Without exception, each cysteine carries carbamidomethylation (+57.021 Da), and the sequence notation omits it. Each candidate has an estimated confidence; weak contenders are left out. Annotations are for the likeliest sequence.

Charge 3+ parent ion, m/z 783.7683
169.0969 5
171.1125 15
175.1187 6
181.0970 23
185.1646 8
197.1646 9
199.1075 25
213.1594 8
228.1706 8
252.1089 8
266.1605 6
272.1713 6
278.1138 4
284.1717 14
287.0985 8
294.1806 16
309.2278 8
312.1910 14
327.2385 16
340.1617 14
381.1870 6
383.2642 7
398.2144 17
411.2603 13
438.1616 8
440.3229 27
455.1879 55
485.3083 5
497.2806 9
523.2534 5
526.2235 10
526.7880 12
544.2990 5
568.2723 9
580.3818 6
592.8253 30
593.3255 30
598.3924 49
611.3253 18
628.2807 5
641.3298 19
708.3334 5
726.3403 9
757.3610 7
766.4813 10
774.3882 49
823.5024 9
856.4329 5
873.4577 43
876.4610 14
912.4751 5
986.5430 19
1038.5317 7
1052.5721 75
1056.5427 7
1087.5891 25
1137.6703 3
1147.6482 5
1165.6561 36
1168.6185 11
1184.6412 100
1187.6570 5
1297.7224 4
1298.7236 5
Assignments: 1184.6412: y10; 1052.5721: b11; 455.1879: int. PAGND; 598.3924: b6; 774.3882: y6; 873.4577: y7; 1165.6561: b12; 593.3255: y10++ isotope; 592.8253: y10++; 440.3229: b4; 199.1075: int. PT; 1087.5891: y9; 181.0970: int. PT-H2O; 986.5430: y8; 611.3253: y5; 398.2144: y3; 327.2385: b3; 294.1806: int. LPT-H2O; 171.1125: int. PT-CO; 284.1717: y2; 312.1910: int. LPT; 876.4610: y16++; 340.1617: int. PAGN; 411.2603: int. PTIV; 526.7880: b11++; 766.4813: b8; 823.5024: b9; 497.2806: y4; 568.2723: int. PAGNDL; 287.0985: int. GND; 213.1594: int. VI; 185.1646: int. VI-CO; 228.1706: b2; 309.2278: b3-H2O; 252.1089: int. NH; 757.3610: y6-NH3; 381.1870: y3-NH3; 580.3818: b6-H2O; 266.1605: y2-H2O; 169.0969: int. AP; 1147.6482: b12-H2O; 856.4329: y7-NH3; 544.2990: y9++; 1298.7236: y11 isotope; 1297.7224: y11; 278.1138: int. YN
Possible peptides:
#1 KVVISAPAGNDLPTIVYNVNHK: confident
PTMs: none | Mass error: -0.9 ppm | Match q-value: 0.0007 | Order not shown by the fragments: K1-V2, S5-A6, P7-A8, N10-D11, H21-K22

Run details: Enzyme: trypsin. Instrument for these spectra: Q Exactive HF.